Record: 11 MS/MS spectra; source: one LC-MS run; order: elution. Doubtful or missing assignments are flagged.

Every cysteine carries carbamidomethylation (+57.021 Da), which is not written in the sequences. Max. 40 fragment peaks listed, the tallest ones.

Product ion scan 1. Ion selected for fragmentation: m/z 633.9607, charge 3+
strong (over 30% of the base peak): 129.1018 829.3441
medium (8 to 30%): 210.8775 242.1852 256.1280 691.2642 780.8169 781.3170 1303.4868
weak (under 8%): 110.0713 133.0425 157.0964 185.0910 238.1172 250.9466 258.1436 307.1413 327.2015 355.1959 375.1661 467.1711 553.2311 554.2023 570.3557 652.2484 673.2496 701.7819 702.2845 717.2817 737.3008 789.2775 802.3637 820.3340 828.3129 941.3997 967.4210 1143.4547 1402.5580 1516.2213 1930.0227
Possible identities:
- LKPSAVCSDLHHSCCK picked at isotope +1 [0.99]
Elemental formula: C77H127N25O25S3
Protein: Uncharacterized protein LOC116286609 (LOC116286609, A0A6P8H8E7)
Interpreted peaks:
110.0713,immonium H
129.1018,y1-H2O
133.0425,immonium C(cam)
238.1172,int PSA-H2O
242.1852,b2
256.1280,int PSA
258.1436,int SAV
307.1413,y2
355.1959,int PSAV
467.1711,y3
553.2311,y14+++
554.2023,y4
652.2484,y10++
673.2496,y5-H2O
691.2642,y5
701.7819,y11++
702.2845,y11++ isotope
737.3008,y12++
780.8169,y13++
781.3170,y13++ isotope
820.3340,y14-H2O++
828.3129,y6
829.3441,y14++
941.3997,y7
1143.4547,y9
1303.4868,y10
1402.5580,y11

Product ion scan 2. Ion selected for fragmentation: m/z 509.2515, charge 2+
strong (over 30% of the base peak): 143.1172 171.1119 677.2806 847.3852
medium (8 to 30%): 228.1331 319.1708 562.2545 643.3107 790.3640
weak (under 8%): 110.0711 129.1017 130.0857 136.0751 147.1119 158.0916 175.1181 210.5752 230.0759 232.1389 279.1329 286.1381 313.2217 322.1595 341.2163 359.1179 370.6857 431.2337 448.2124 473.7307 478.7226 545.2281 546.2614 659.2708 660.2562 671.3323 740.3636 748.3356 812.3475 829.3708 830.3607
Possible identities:
- AVGIDNESGR [0.99]
Elemental formula: C40H68N14O17
Protein: DELTA-actitoxin-Afr1e (A0A515MEM9)
Interpreted peaks:
143.1172,a2
158.0916,y1-NH3
171.1119,b2
175.1181,y1
228.1331,b3
230.0759,int DN
232.1389,y2
286.1381,int GID
313.2217,a4
319.1708,y3
341.2163,b4
359.1179,int DNE
448.2124,y4
473.7307,y9++
545.2281,y5-NH3
562.2545,y5
659.2708,y6-H2O
660.2562,y6-NH3
677.2806,y6
790.3640,y7
829.3708,y8-H2O
830.3607,y8-NH3
847.3852,y8

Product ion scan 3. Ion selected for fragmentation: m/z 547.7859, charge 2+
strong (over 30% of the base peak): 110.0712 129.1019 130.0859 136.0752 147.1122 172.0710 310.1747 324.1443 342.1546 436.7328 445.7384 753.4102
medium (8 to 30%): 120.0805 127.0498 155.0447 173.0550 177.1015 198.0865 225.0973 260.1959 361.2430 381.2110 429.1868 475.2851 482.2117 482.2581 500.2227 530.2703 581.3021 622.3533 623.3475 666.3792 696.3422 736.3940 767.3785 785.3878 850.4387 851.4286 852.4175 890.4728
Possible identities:
- GFHSAITAYK [0.75]
Interpreted peaks:
110.0712,immonium H
120.0805,immonium F
129.1019,y1-H2O
130.0859,y1-NH3
136.0752,immonium Y
147.1122,y1
177.1015,a2
225.0973,int HS
310.1747,y2
324.1443,b3-H2O
342.1546,b3
381.2110,y3
429.1868,b4
436.7328,y8-H2O++
445.7384,y8++
482.2117,b5-H2O
482.2581,y4
500.2227,b5
666.3792,y6
696.3422,b7-H2O
753.4102,y7
767.3785,b8-H2O
785.3878,b8
890.4728,y8

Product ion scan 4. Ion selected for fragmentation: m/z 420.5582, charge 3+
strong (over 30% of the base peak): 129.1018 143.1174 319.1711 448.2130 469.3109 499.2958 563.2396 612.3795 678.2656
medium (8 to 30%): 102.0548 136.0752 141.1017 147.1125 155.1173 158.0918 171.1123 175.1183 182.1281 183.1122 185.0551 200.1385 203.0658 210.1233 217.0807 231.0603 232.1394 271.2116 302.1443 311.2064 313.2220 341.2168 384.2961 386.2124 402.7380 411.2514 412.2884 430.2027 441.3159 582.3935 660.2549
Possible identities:
- KIAVGIDN[Deamidated]ESGR [0.98]
Elemental formula: C52H90N16O20
Protein: DELTA-actitoxin-Afr1e (A0A515MEM9)
Interpreted peaks:
102.0548,immonium E
143.1174,int AV-CO
158.0918,y1-NH3
171.1123,int AV
175.1183,y1
203.0658,int DN[Deamidated]-CO
217.0807,int ES
231.0603,int DN[Deamidated]
232.1394,y2
302.1443,y3-NH3
313.2220,b3
319.1711,y3
341.2168,int IAVG
384.2961,a4
412.2884,b4
430.2027,y4-H2O
441.3159,a5
448.2130,y4
469.3109,b5
563.2396,y5
582.3935,b6
660.2549,y6-H2O
678.2656,y6

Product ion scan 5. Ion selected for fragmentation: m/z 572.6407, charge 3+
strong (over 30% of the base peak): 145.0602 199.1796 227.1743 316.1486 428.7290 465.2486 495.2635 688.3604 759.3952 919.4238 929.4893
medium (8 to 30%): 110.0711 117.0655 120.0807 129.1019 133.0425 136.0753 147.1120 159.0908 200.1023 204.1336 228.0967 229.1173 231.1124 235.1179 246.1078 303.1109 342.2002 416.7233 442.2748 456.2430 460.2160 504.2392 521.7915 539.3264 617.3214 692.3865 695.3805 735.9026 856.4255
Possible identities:
- TVECALLGIGPENKSK [0.65]
Interpreted peaks:
129.1019,y1-H2O
133.0425,immonium C(cam)
147.1120,y1
456.2430,y9-H2O++
465.2486,y9++
521.7915,y10++
759.3952,y7
929.4893,y9

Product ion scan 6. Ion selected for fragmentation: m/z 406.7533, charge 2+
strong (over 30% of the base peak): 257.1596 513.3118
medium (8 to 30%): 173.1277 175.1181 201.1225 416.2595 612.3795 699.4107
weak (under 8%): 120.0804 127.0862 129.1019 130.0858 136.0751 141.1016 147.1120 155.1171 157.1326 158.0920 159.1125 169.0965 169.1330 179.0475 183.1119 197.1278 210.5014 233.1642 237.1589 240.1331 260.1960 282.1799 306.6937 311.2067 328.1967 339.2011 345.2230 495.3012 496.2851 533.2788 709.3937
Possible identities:
- LSVPAGVR[Methyl] [0.25]
Interpreted peaks:
141.1016,int PA-CO
169.0965,int PA
169.1330,int VP-CO
173.1277,a2
183.1119,b2-H2O
197.1278,int VP
201.1225,b2
257.1596,y5++
282.1799,b3-H2O
306.6937,y6++
328.1967,y3-NH3
345.2230,y3
416.2595,y4
496.2851,y5-NH3
513.3118,y5
612.3795,y6
699.4107,y7

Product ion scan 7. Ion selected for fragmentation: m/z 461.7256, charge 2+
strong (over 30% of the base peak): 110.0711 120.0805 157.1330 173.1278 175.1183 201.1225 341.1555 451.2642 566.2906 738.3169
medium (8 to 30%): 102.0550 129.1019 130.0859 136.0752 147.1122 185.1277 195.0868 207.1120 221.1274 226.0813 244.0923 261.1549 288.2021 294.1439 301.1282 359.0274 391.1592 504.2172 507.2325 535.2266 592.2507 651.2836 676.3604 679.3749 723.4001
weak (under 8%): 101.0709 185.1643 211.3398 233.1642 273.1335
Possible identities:
- ALSFYHGQ [0.95]
Elemental formula: C43H59N11O12
Interpreted peaks:
101.0709,immonium Q
110.0711,immonium H
120.0805,immonium F
136.0752,immonium Y
157.1330,a2
173.1278,int LS-CO
185.1277,b2
195.0868,int HG
201.1225,int LS
273.1335,int YH-CO
301.1282,int YH
341.1555,y3
504.2172,y4
535.2266,int SFYH
651.2836,y5
738.3169,y6

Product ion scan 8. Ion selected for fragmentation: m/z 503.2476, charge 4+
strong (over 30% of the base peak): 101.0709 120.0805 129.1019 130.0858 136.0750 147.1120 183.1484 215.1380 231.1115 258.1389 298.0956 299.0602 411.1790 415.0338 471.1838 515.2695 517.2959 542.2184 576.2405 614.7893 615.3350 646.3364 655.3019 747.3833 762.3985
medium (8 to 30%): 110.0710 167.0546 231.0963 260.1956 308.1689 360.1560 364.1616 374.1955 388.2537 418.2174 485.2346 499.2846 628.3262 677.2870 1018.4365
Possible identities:
- EHYRSSYEILTNPGWR picked at isotope +2 [0.40]
Interpreted peaks:
110.0710,immonium H
136.0750,immonium Y
258.1389,y4++
418.2174,y3
515.2695,y4
655.3019,b5-H2O

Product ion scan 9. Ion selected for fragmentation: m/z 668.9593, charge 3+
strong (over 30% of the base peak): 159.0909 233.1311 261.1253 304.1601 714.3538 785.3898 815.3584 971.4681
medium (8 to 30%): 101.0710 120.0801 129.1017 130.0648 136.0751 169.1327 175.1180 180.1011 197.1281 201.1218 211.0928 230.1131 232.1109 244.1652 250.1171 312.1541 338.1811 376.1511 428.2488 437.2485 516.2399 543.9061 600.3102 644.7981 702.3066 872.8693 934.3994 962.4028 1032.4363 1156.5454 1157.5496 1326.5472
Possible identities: unidentified

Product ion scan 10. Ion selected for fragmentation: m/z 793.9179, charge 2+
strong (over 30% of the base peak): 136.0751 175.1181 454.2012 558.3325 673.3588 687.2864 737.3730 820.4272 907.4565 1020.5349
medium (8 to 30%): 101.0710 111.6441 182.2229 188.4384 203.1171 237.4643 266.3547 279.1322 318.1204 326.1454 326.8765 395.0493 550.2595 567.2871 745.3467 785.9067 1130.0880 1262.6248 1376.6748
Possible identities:
- LPNNQLSFN[Deamidated]GNVLR [0.99]
Elemental formula: C69H111N21O22
Protein: Hemicentin-2-like isoform X1 (LOC116287883, A0A6P8H4H4)
Interpreted peaks:
101.0710,immonium Q
175.1181,y1
326.1454,int PNN
454.2012,int PNNQ
550.2595,b5-NH3
558.3325,y5
567.2871,b5
673.3588,y6
737.3730,y13++
820.4272,y7
907.4565,y8
1020.5349,y9
1376.6748,y12

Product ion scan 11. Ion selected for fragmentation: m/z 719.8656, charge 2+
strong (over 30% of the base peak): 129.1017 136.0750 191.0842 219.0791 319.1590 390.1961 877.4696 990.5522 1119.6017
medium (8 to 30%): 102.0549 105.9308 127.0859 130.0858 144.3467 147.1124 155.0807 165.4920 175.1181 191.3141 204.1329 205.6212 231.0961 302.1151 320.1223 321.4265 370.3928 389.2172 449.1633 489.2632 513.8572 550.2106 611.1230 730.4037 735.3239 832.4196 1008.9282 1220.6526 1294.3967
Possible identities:
- MANELFQLVADGK picked at isotope +3 [0.50]
- MAN[Deamidated]ELFQLVADGK picked at isotope +2 [0.35]
Protein: Uncharacterized protein LOC116307088 (LOC116307088, A0A6P8J0U0)
Interpreted peaks, assuming the first:
102.0549,immonium E
129.1017,y1-H2O
130.0858,y1-NH3
147.1124,y1
204.1329,y2
319.1590,y3
389.2172,int LFQ
390.1961,y4
489.2632,y5
730.4037,y7
877.4696,y8
990.5522,y9
1119.6017,y10

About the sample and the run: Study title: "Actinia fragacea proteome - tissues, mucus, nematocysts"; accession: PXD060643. The sample is from Actinia fragacea. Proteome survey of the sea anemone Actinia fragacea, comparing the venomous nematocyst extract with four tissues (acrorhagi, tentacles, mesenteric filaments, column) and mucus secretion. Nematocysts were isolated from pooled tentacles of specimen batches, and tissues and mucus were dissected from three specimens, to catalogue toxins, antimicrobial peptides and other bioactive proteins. Digestion: trypsin. Which instrument? Q Exactive HF.